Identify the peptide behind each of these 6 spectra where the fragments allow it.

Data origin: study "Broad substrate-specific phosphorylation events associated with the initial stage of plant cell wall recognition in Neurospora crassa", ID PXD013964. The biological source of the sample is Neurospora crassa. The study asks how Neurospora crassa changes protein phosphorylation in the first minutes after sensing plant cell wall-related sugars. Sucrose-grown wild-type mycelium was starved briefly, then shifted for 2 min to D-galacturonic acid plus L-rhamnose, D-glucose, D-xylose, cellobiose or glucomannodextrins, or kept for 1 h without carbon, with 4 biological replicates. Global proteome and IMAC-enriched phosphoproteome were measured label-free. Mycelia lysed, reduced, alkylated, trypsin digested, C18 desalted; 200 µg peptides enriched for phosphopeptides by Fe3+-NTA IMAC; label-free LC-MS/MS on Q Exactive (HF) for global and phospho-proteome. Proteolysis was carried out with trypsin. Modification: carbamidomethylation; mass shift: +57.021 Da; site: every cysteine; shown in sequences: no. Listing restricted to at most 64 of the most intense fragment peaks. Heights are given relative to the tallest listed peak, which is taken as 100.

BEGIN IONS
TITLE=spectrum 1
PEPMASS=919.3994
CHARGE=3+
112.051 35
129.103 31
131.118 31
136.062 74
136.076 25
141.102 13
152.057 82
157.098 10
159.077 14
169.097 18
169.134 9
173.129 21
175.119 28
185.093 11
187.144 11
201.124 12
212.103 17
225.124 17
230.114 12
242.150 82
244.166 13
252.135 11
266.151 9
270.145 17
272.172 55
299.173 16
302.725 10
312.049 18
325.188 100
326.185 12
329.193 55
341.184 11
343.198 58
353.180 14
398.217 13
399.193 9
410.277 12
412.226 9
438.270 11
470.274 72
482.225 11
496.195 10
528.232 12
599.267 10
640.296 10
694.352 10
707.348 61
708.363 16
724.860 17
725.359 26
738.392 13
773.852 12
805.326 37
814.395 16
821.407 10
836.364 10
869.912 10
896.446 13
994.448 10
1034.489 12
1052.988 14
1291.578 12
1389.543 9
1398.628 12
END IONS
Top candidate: LQTIPATEEASKPSGMET[+79.9663]PPDS[+79.9663]PGR, 0.90
Error: -1.8 ppm; Intensity explained: 37%; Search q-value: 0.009; Species: Neurospora crassa; Residues the ladder does not order: L1-Q2, I4-M16, E17-T18, P19-D21, P23-G24
Peak identities: y1 175.119, b2-NH3 225.124, b2 242.150, internal PAT-H2O 252.135, internal PAT 270.145, b3-H2O 325.188, y3 329.193, b3 343.198, y4-H3PO4 398.217, b4-H2O 438.270, y4 496.195, internal PATEE 528.232, internal PATEEA 599.267, y7-H3PO4 707.348, y7 805.326, b16++ 821.407, y13-H3PO4 1389.543

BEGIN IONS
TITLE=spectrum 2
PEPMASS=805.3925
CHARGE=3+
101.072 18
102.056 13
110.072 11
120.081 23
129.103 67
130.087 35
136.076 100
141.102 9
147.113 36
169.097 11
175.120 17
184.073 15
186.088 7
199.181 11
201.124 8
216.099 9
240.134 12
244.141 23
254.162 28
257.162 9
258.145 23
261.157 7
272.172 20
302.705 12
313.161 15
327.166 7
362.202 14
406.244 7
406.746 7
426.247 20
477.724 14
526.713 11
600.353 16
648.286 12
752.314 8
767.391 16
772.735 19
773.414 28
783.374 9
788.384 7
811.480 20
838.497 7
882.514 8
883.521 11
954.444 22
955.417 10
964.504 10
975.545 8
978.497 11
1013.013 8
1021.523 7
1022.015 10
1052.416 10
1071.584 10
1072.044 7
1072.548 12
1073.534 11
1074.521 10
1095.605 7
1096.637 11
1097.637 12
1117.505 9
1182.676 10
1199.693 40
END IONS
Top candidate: RSS[+79.9663]INNENGYPFGRPVLASQK, 0.85; RS[+79.9663]SINNENGYPFGRPVLASQK, 0.10
Error: +0.7 ppm; Intensity explained: 60%; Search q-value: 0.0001; Species: Neurospora crassa; Residues the ladder does not order: R1-S2, S3-N6, E7-G9, P11-A18, S19-Q20
Peak identities, taking the likeliest candidate: imm Q 101.072, imm E 102.056, imm F 120.081, y1-H2O 129.103, y1-NH3 130.087, imm Y 136.076, y1 147.113, internal SQ 216.099, b2 244.141, internal RP 254.162, y2-H2O 257.162, y2-NH3 258.145, b3-H3PO4 313.161, y3 362.202, b4-H3PO4 426.247, b9-H3PO4++ 477.724, b9++ 526.713, y11++ 600.353, b6 752.314, precursor-H3PO4+++ 772.735, b7-H3PO4 783.374, b9-H3PO4 954.444, b19-H3PO4++ 1021.523, b9 1052.416, b10-H3PO4 1117.505, y11-NH3 1182.676, y11 1199.693

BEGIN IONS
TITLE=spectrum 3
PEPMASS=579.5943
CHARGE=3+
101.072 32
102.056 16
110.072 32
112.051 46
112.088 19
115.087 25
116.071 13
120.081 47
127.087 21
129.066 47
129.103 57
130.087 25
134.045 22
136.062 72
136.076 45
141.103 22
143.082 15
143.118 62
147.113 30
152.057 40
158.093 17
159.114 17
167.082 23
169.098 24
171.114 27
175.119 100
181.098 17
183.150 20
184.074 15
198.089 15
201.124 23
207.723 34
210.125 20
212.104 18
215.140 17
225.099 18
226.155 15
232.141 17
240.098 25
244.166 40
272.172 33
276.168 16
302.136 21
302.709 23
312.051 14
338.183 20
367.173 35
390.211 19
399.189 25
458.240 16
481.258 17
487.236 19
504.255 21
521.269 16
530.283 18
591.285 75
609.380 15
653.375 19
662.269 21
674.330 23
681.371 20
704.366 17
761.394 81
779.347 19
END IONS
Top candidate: RSVTS[+79.9663]S[+79.9663]VVGLSNGSAR, 0.35; RSVT[+79.9663]SS[+79.9663]VVGLSNGSAR, 0.20; RS[+79.9663]VTSS[+79.9663]VVGLSNGSAR, 0.15; RSVT[+79.9663]S[+79.9663]SVVGLSNGSAR, 0.10; something unlisted, 0.20
Peak identities, taking the likeliest candidate: imm R-NH3 112.088, y1-NH3 158.093, y1 175.119, y4 390.211, y5 504.255, y6 591.285, y7 704.366, y8 761.394, b7-H3PO4 779.347

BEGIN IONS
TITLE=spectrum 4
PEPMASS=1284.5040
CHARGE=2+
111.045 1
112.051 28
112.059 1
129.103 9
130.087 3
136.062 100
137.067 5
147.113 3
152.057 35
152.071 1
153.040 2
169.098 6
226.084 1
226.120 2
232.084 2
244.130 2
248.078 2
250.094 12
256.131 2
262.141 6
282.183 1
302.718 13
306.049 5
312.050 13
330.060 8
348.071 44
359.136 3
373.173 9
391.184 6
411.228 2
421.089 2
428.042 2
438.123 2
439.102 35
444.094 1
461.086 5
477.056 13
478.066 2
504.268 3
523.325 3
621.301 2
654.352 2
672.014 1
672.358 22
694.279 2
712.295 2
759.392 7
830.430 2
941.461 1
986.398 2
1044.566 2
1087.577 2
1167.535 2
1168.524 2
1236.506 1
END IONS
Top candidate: [-17.0265]-QNGGDKEGSGDENGS[+79.9663]DQASPAIEDK, 0.60; [-17.0265]-QNGGDKEGS[+79.9663]GDENGSDQASPAIEDK, 0.30
Species: Neurospora crassa
Peak identities, taking the likeliest candidate: y1-H2O 129.103, y1-NH3 130.087, y1 147.113, b2 226.084, y2-H2O 244.130, y2 262.141, y3-H2O 373.173, y3 391.184, b5-NH3 438.123, y4 504.268, y6-H2O 654.352, y6 672.358, b7-H2O 694.279, b7 712.295, y7 759.392, y8 830.430, y9-NH3 941.461

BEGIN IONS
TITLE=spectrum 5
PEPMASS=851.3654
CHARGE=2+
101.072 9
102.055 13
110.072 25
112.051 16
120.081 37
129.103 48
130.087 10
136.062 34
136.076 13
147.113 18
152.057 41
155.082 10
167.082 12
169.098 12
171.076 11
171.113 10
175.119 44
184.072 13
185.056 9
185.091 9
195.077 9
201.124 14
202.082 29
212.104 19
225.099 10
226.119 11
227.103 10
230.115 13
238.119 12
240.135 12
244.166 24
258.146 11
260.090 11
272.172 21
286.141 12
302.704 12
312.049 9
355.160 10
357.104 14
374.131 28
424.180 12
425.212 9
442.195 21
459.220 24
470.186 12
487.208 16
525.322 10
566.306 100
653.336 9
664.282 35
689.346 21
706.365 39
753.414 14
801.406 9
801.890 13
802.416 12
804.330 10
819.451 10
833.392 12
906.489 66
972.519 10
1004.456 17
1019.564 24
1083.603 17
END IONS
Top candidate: NSDGLIS[+79.9663]IASPPQS[+79.9663]R, 0.90; NSDGLISIAS[+79.9663]PPQS[+79.9663]R, 0.05
Error: -0.6 ppm; Intensity explained: 30%; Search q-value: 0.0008; Species: Neurospora crassa; Residues the ladder does not order: N1-S2, D3-G4, L5-S10, P11-S14
Peak identities, taking the likeliest candidate: imm Q 101.072, y1 175.119, b2-H2O 184.072, b2-NH3 185.056, b2 202.082, internal SDG 260.090, internal DGL 286.141, b4-NH3 357.104, b4 374.131, y8-H2O++ 459.220, b5-NH3 470.186, y5-H3PO4 566.306, y6-H3PO4 653.336, y5 664.282, y9-H3PO4 1004.456

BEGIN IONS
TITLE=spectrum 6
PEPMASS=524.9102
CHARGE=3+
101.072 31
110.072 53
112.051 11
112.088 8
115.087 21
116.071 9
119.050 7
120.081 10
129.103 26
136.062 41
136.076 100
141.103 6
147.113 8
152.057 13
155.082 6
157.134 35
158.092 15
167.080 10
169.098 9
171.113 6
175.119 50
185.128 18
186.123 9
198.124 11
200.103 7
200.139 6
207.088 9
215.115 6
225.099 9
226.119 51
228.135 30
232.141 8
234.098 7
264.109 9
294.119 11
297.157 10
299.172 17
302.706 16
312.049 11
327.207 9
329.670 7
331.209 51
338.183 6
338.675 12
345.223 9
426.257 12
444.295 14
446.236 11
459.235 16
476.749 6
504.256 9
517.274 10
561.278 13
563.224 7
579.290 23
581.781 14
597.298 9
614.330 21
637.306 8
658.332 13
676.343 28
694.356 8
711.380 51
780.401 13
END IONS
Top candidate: LAQSASHS[+79.9663]PPADVGR, 0.98
Error: -0.4 ppm; Intensity explained: 39%; Species: Neurospora crassa; Residues the ladder does not order: L1-A2, Q3-S8
Peak identities: imm Q 101.072, imm H 110.072, imm R-NH3 112.088, a2 157.134, y1-NH3 158.092, y1 175.119, b2 185.128, y2-NH3 215.115, y2 232.141, y3 331.209, y4 446.236, y9-H3PO4++ 459.235, y5 517.274, y12-H3PO4++ 581.781, y6-NH3 597.298, y6 614.330, y7-NH3 694.356, y7 711.380, y8-H3PO4 780.401